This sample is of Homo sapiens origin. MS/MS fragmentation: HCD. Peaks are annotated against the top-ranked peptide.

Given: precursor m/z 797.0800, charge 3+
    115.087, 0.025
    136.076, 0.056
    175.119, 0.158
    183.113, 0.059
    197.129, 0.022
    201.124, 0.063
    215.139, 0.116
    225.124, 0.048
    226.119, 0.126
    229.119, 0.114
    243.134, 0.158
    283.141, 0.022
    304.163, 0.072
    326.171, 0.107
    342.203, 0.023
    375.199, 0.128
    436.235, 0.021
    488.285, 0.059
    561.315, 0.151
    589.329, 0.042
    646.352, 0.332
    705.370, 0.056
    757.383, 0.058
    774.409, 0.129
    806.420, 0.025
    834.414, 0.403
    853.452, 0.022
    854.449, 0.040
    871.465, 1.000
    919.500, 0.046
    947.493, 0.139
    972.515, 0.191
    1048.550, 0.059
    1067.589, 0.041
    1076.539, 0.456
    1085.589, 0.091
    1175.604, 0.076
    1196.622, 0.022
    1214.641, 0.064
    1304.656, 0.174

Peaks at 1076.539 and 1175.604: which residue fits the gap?
The step is 99.065; valine (V) has residue mass 99.068 and matches it.

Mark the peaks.
- 175.119: y1
- 304.163: y2
- 375.199: y3
- 488.285: y4
- 589.329: y5
- 646.352: y6
- 774.409: y7
- 871.465: y8
- 436.235: y8^2
- 972.515: y9
- 1085.589: y10
- 1214.641: y11
- 561.315: b4
- 705.370: b6
- 834.414: b7
- 947.493: b8
- 1076.539: b9
- 1175.604: b10
- 1304.656: b11
- 757.383: y7-NH3
- 853.452: y8-H2O
- 854.449: y8-NH3
- 1067.589: y10-H2O
- 1196.622: y11-H2O
- 806.420: a7
- 919.500: a8
- 1048.550: a9
- 183.113: internal-LS-H2O
- 197.129: internal-LT-H2O
- 201.124: internal-LS
- 215.139: internal-LT
- 225.124: internal-EL-H2O
- 226.119: internal-PQ
- 229.119: internal-EV
- 243.134: internal-EL
- 283.141: internal-PQG
- 342.203: internal-LEV
- 136.076: Imm-Y

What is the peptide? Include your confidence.
RQYLSGELEVELTPQGTLAER
Probability: 90%
Lower-ranked matches: nothing close

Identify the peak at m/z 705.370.
The identity of the m/z 705.370 peak is b6: the first 6 residues (RQYLSG), charge 1+.

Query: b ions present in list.
b4, b6, b7, b8, b9, b10 and b11.